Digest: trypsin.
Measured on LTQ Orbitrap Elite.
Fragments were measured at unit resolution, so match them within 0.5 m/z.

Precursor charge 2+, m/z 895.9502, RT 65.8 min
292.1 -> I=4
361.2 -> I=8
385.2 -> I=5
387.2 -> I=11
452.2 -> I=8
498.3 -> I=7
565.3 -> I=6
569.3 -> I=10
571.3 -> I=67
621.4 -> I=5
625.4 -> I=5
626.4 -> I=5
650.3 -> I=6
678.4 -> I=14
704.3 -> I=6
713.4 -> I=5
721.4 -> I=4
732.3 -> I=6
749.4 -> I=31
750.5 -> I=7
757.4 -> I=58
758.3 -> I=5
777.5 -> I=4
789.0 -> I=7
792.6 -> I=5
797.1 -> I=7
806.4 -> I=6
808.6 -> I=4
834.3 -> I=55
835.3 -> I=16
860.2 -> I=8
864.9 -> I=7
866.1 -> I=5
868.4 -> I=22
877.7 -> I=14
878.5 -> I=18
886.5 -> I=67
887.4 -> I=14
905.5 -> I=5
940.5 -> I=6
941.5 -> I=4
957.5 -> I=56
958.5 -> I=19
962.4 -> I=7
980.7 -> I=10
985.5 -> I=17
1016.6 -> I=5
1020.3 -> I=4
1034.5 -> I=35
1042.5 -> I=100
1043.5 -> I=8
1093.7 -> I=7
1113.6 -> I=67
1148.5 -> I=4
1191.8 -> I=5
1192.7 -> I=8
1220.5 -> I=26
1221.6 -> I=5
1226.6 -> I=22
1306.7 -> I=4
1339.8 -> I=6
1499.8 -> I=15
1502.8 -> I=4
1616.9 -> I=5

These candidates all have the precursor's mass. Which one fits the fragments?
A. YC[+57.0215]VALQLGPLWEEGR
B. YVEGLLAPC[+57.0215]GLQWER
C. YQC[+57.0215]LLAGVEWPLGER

C, i.e. YQC[+57.0215]LLAGVEWPLGER. How many b and y ions does each candidate match? 5 for A, 1 for B and 20 for C.

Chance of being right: 0.99
Peak labels: 361.2 -> y3; 571.3 -> y5; 757.4 -> y6; 886.5 -> y7; 985.5 -> y8; 1042.5 -> y9; 1113.6 -> y10; 1226.6 -> y11; 1339.8 -> y12; 1499.8 -> y13; 292.1 -> b2; 452.2 -> b3; 565.3 -> b4; 678.4 -> b5; 749.4 -> b6; 806.4 -> b7; 905.5 -> b8; 1034.5 -> b9; 1220.5 -> b10; 1616.9 -> b14; 868.4 -> y7-H2O; 732.3 -> b6-NH3; 1016.6 -> b9-H2O; 650.3 -> a5; 721.4 -> a6; 758.3 -> y6 iso1; 1043.5 -> y9 iso1; 1221.6 -> b10 iso1